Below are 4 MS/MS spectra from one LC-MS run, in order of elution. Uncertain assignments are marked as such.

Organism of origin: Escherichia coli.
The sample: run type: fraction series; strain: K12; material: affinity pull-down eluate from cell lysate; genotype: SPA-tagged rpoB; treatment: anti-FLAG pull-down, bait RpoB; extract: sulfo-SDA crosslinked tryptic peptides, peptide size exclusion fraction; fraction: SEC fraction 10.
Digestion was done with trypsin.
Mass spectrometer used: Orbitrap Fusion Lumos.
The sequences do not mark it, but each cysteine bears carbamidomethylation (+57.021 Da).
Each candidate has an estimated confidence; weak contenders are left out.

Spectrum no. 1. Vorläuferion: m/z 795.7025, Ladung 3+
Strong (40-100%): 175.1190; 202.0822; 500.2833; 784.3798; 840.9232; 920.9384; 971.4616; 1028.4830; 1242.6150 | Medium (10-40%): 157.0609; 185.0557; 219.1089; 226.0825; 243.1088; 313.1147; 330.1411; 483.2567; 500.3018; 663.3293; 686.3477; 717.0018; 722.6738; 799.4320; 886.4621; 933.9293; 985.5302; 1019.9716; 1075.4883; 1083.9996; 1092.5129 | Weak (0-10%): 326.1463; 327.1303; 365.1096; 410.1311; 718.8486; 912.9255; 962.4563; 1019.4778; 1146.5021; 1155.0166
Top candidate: no reliable match

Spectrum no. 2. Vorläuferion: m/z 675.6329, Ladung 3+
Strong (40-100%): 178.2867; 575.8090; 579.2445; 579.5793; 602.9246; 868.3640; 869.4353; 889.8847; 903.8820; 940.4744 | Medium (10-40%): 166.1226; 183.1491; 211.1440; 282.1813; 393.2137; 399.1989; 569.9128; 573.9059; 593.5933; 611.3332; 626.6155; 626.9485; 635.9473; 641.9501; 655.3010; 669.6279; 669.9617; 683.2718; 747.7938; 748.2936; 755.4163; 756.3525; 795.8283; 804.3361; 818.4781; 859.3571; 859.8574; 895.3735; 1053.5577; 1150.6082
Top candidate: none found

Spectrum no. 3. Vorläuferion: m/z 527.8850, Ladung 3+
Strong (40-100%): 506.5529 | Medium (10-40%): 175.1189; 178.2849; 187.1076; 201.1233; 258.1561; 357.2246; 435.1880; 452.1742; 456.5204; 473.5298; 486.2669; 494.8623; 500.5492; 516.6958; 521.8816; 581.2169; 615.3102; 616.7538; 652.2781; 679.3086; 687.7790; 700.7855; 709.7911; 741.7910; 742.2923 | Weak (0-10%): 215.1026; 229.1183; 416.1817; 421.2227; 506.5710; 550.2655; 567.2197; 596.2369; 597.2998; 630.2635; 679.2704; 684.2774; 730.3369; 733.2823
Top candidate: unidentified

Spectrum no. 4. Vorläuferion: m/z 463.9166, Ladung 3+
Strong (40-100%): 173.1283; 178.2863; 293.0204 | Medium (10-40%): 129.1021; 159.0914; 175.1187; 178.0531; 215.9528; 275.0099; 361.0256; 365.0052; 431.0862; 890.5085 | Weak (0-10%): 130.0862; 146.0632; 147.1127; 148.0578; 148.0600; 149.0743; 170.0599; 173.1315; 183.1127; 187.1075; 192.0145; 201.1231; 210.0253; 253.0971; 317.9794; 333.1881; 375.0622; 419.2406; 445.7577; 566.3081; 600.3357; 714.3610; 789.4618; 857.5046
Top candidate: unknown